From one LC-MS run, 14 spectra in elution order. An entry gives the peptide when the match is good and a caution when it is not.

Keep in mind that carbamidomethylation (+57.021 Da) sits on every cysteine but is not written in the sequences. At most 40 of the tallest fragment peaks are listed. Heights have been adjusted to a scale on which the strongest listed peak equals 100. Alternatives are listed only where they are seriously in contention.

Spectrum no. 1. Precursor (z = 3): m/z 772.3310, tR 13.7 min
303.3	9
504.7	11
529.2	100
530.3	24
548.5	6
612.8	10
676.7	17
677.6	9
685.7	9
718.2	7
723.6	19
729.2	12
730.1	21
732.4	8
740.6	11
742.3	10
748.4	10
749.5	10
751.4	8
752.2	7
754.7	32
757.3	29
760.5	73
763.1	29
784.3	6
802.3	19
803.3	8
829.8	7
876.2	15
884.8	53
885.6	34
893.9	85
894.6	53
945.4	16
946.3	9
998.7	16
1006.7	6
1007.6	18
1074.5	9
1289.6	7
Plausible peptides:
1. ESRKEGDHSSQEGDEDPEQR - 90%
Calculated mass: 2313.9694 Da | Share of listed intensity explained: 54% | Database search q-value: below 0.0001
Ion assignments: 303.3 y2, 529.2 y4, 530.3 y4 isotope, 612.8 b11-NH3^2 or b11-H2O^2, 676.7 b12-H2O^2, 685.7 b12^2, 748.4 y13-H2O^2, 757.3 y13^2, 763.1 b14-H2O^2, 784.3 b7-H2O, 802.3 b7, 803.3 b7 isotope, 884.8 b16-H2O^2, 893.9 b16^2, 945.4 y8, 946.3 y8 isotope, 1006.7 b18^2, 1074.5 y9, 1289.6 y11

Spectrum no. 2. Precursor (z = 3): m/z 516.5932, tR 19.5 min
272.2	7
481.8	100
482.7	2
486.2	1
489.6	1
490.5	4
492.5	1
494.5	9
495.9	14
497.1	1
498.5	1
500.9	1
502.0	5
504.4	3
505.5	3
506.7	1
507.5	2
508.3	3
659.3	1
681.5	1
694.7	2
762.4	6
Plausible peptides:
1. GKPGDMGPAGPQGPPGK - 60%
2. anything else - 40%
Ion assignments: 481.8 y11^2

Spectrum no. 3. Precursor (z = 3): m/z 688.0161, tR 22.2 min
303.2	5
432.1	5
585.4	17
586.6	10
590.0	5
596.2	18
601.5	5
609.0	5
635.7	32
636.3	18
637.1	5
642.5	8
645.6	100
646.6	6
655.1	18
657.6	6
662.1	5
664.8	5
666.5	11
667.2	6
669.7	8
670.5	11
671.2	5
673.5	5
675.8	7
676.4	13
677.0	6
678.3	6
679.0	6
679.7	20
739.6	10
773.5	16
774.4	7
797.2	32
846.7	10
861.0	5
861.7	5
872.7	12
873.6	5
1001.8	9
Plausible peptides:
1. YRPVSGGESKEVSTPANQR - 90%
Calculated mass: 2061.0239 Da | Share of listed intensity explained: 46% | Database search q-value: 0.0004
Ion assignments: 585.4 y5, 586.6 b5-NH3, 596.2 b11^2, 609.0 y11^2, 642.5 b6-H2O, 645.6 b12^2, 673.5 y12^2, 739.6 b14^2, 773.5 y7, 846.7 b8, 872.7 y8, 873.6 y8 isotope, 1001.8 y9

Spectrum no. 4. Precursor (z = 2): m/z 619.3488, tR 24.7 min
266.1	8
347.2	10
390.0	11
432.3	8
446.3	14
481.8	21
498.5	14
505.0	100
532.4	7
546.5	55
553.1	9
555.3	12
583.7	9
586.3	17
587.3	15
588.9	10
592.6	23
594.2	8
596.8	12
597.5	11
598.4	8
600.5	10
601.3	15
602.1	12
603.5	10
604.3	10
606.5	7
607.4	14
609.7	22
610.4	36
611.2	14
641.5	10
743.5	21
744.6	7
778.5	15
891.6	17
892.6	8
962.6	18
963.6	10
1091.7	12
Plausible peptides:
1. LERLEHLAEK - 99%
Calculated mass: 1236.6826 Da | Share of listed intensity explained: 39% | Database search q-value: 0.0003
Ion assignments: 347.2 y3, 446.3 b7^2, 481.8 b8^2, 498.5 y8^2, 546.5 b9^2, 597.5 y5, 610.4 p-H2O^2, 641.5 b5, 778.5 b6, 891.6 b7, 892.6 b7 isotope, 962.6 b8, 963.6 b8 isotope, 1091.7 b9

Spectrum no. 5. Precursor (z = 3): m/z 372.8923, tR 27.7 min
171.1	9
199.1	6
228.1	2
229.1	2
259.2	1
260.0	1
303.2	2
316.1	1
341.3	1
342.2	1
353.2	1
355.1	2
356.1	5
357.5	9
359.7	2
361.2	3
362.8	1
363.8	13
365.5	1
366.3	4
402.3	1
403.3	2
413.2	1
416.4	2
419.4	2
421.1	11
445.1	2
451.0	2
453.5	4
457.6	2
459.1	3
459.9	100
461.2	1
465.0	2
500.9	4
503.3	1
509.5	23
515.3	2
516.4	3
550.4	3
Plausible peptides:
1. VVSLSEKNLK - 99%
Calculated mass: 1115.6550 Da | Share of listed intensity explained: 62% | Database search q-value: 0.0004
Ion assignments: 171.1 a2, 199.1 b2, 421.1 b8-NH3^2, 459.9 y8^2, 509.5 y9^2

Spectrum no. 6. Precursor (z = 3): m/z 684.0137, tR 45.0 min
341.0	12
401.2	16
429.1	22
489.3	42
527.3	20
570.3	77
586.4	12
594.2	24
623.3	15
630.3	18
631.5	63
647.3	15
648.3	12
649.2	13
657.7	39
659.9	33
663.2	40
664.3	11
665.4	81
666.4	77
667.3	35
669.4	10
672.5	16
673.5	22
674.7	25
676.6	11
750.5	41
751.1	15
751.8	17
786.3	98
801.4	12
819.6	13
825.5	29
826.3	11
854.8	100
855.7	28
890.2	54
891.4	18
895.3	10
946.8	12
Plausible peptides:
1. SALAHALQSSRHDCDLLR - 99%
Calculated mass: 2049.0174 Da | Share of listed intensity explained: 42% | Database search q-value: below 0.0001
Ion assignments: 401.2 y3, 570.3 y14^3, 586.4 y9^2, 631.5 y16^3, 676.6 y5, 750.5 y12^2, 786.3 y13^2, 825.5 b15^2, 854.8 y14^2, 890.2 y15^2, 946.8 y16^2

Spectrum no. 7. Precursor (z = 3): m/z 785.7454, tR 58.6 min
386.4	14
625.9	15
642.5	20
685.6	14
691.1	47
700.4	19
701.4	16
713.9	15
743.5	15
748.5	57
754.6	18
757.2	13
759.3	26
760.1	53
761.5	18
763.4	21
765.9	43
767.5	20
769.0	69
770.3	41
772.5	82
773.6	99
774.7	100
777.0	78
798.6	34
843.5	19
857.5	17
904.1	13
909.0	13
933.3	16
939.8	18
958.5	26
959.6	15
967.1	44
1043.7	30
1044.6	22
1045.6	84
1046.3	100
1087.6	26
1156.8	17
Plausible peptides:
1. QHPDTLKFTSIEDAPITVQSK - 90%
Calculated mass: 2354.2118 Da | Share of listed intensity explained: 21% | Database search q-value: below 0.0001
Ion assignments: 625.9 b11-H2O^2, 757.2 b13^2, 772.5 y7, 843.5 y8, 939.8 y17^2, 958.5 y9, 959.6 y9 isotope, 1045.6 y19^2, 1087.6 y10

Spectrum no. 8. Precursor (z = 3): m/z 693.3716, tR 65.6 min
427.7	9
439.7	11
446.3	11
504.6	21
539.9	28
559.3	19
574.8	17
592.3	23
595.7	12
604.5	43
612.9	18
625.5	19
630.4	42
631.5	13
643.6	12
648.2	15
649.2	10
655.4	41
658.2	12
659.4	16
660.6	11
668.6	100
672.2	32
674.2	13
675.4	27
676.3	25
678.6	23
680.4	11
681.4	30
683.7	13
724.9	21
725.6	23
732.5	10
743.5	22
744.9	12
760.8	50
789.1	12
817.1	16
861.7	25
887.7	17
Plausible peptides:
1. EENLSHIALAEDKPIRSR - 45%
2. AIGPHLAKDKEQNSELQAK isolated at M+1 - 5%
3. anything else - 50%
Another sequence also explains some of the peaks.
Ion assignments under the best match: 504.6 b9^2, 539.9 b10^2, 604.5 b11^2

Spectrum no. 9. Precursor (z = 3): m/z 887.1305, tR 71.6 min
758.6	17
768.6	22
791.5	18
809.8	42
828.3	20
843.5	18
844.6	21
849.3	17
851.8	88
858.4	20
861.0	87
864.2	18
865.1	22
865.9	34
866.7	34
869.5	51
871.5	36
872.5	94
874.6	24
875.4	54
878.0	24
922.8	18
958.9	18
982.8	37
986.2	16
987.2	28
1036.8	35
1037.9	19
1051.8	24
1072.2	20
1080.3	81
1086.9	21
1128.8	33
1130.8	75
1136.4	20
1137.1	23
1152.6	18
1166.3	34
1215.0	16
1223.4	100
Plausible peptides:
1. TLNATGEEIIQQSSKTDVNILQEK - 99%
Calculated mass: 2658.3712 Da | Share of listed intensity explained: 44% | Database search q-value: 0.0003
Ion assignments: 809.8 y14^2, 843.5 y7, 851.8 b16^2, 865.9 y15^2, 922.8 y16^2, 987.2 y17^2, 1051.8 y18^2, 1072.2 b20^2, 1080.3 y19^2, 1128.8 b21^2, 1130.8 y20^2, 1152.6 b11-H2O, 1166.3 y21^2, 1223.4 y22^2

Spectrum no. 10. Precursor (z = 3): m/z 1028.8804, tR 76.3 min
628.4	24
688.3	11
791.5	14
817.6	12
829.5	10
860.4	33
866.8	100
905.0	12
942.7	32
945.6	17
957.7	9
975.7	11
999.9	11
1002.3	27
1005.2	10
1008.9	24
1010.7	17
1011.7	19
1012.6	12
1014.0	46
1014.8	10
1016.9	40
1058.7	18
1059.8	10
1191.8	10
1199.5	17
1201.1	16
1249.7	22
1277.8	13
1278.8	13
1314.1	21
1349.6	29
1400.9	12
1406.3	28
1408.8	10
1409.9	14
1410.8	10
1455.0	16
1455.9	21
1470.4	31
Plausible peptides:
1. LLQLKSEEMQTVQQEQILQETQALQK - 90%
Calculated mass: 3083.6173 Da | Share of listed intensity explained: 33% | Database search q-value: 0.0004
Ion assignments: 688.3 y6, 817.6 y7, 942.7 y16^2, 945.6 y8, 957.7 b16^2, 1005.2 b17-H2O^2, 1014.0 b17^2, 1058.7 y9, 1059.8 y9 isotope, 1199.5 b20^2, 1249.7 b21^2, 1314.1 b22^2, 1349.6 b23^2, 1400.9 b12

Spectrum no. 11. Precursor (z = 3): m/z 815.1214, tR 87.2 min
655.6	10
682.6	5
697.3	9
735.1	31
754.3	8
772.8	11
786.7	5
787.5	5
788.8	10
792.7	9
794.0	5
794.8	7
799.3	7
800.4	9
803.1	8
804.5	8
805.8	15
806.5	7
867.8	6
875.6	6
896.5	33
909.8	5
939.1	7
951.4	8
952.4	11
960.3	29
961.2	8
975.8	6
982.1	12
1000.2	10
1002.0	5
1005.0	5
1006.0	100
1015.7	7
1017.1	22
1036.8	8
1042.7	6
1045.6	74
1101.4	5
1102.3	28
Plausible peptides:
1. GAILGIQGEIQKICQTYGLRPK - 90%
Calculated mass: 2442.3417 Da | Share of listed intensity explained: 20% | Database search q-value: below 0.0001
Ion assignments: 697.3 y18^3, 735.1 y19^3, 772.8 y20^3, 803.1 y13^2, 805.8 b15^2, 952.4 b10, 960.3 y16^2

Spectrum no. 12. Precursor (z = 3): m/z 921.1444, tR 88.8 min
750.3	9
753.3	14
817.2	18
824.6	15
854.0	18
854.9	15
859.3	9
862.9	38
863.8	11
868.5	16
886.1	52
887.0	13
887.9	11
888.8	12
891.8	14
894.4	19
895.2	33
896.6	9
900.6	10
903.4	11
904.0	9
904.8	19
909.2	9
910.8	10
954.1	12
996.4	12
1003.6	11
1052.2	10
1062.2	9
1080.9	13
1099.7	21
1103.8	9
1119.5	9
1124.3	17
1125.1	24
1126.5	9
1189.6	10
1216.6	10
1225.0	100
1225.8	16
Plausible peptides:
1. ISIPVDMVSINAAKEGQALASNVDYR - 90%
Calculated mass: 2760.4116 Da | Share of listed intensity explained: 26% | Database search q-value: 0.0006
Ion assignments: 753.3 y6, 824.6 y7, 854.0 y16^2, 954.1 y18^2, 1003.6 y19^2, 1126.5 y21^2, 1225.0 y23^2

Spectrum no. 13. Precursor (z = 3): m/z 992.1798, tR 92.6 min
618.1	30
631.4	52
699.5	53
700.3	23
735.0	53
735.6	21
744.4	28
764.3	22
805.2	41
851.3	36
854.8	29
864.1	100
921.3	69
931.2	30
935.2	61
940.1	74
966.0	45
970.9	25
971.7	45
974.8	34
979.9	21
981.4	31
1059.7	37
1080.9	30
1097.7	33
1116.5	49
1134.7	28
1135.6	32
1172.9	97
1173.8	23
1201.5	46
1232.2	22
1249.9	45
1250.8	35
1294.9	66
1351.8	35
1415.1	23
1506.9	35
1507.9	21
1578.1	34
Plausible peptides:
1. GKQEAHFSLVHYAGTVDYNILGWLQK - 90%
Calculated mass: 2973.5137 Da | Share of listed intensity explained: 52% | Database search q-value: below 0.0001
Ion assignments: 618.1 b11^2, 631.4 y5, 699.5 b12^2, 735.0 b13^2, 744.4 y6, 854.8 b16-H2O^2, 921.3 b17^2, 971.7 y8, 1059.7 b19^2, 1097.7 b10, 1116.5 b20^2, 1134.7 y9, 1172.9 b21^2, 1201.5 b22^2, 1249.9 y10, 1250.8 y10 isotope, 1415.1 b25^2, 1506.9 y13, 1507.9 y13 isotope, 1578.1 y14

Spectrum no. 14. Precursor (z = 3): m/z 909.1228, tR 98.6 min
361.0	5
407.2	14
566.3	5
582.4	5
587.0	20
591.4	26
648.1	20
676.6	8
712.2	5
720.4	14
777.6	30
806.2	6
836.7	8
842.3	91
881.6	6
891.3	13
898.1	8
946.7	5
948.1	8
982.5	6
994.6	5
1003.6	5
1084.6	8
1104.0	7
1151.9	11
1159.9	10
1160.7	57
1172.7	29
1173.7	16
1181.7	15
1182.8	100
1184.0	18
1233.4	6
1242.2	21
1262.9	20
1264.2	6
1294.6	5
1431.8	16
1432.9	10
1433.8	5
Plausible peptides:
1. YYRSPWEQAIGSDPELLEALYPK - 90%
Calculated mass: 2724.3435 Da | Share of listed intensity explained: 39% | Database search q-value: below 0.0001
Ion assignments: 361.0 y6^2, 407.2 y3, 587.0 y10^2, 591.4 y5, 648.1 b10^2, 676.6 b11^2, 720.4 y6, 777.6 b13^2, 881.6 b15-H2O^2, 946.7 y8, 982.5 b7, 994.6 b17-H2O^2, 1003.6 b17^2, 1159.9 b20^2, 1172.7 y10, 1173.7 y10 isotope, 1181.7 b9, 1294.6 b10, 1431.8 y13, 1432.9 y13 isotope

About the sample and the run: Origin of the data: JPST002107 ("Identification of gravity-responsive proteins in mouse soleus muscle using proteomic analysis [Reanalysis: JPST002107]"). Biological source: Mus musculus. Sample details: strain: C57BL/6J; material: soleus muscle; treatment: hindlimb unloading. Protease: trypsin. Note that the instrument was LTQ Orbitrap Elite. Fragment masses are of low resolution, good to about 0.5 m/z.